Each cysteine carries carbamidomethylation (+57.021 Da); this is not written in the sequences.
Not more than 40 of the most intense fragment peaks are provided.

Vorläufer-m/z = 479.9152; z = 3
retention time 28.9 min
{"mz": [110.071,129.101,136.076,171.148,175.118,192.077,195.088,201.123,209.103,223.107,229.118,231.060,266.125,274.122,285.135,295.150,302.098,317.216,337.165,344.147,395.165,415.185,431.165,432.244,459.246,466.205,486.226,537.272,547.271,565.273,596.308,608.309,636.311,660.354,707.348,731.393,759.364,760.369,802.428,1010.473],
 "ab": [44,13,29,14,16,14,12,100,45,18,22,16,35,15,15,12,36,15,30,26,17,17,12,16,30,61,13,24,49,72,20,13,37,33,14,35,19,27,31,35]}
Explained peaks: Imm-H (110.071), y1-H2O (129.101), HG internal (195.088), EV-CO internal (201.123), b2 (209.103), EV internal (229.118), DD internal (231.060), b3 (266.125), DDA internal (302.098), y3 (317.216), b4 (337.165), LDD internal (344.147), HGAE internal (395.165), ALDD internal (415.185), y4 (432.244), b5 (466.205), y5 (547.271), b6 (565.273), b7 (636.311), y6 (660.354), b8 (707.348), y7 (731.393), b9-H2O (760.369), y8 (802.428)
Candidates:
#1 AHGAEVAAALDDAVK 99%
Modifications: none | Theoretical neutral mass: 1436.7260 Da | Error: -1.5 ppm | Bonds covered: 11 of 14 | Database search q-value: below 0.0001 | Precursor neutral mass: 1436.724 Da | Residues whose order the peaks leave open: A1-H2, A13-K15

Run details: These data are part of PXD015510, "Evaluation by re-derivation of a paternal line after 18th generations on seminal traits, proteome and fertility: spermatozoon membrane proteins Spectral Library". The sample comes from Oryctolagus cuniculus cuniculus. Recorded for this sample: strain: paternal line R; material: spermatozoa. Enzymatic digestion was performed using trypsin. The experiment used TripleTOF 5600 as its mass spectrometer.